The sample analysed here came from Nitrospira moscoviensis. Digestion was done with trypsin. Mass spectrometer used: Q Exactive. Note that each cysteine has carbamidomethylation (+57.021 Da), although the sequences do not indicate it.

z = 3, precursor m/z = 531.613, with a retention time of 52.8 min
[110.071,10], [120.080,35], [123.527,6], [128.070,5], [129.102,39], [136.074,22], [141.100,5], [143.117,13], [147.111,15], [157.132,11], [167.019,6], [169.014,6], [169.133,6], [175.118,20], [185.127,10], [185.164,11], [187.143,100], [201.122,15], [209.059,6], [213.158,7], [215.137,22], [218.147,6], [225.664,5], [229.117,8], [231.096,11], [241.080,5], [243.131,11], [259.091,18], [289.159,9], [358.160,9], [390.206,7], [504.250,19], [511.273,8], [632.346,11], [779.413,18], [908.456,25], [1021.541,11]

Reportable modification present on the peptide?
No, none.

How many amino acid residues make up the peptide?
Its length is 14 residues.

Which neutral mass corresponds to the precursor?
A neutral mass of 1591.817 Da follows from (m/z − 1.00728) × 3.

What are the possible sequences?
  TLEEVIEFKNTGGR: high

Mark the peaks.
y1 = 175.118, y3 = 289.159, y4 = 390.206, y5 = 504.250, y6 = 632.346, y7 = 779.413, y8 = 908.456, y9 = 1021.541, y9^2+ = 511.273, b2 = 215.137, a2 = 187.143, internal-VI-CO = 185.164, internal-EV-CO = 201.122, internal-VI = 213.158, internal-EV = 229.117, internal-EE-CO = 231.096, internal-EE-H2O = 241.080, internal-LE = 243.131, internal-EE = 259.091, internal-EEV = 358.160, immonium F = 120.080

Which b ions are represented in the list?
b2.